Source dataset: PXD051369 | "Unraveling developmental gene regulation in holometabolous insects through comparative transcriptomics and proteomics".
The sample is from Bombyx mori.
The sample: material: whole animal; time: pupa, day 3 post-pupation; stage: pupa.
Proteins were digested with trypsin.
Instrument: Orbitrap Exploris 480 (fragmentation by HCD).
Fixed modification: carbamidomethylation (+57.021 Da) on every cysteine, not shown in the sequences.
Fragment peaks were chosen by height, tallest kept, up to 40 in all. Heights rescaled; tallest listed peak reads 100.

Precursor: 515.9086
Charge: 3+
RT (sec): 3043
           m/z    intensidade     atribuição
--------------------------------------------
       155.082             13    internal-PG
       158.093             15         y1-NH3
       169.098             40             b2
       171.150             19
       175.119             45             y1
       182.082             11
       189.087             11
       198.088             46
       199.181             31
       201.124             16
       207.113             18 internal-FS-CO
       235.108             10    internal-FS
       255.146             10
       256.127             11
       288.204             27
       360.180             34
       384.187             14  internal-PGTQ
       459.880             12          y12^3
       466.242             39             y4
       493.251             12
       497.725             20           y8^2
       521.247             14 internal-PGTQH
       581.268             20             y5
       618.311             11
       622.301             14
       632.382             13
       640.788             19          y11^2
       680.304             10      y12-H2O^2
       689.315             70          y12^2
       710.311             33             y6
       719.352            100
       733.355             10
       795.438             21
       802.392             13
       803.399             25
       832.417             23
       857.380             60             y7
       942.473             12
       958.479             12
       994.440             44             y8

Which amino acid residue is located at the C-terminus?
R (arginine).

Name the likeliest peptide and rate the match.
- APPGTQHFEDFSGR 99%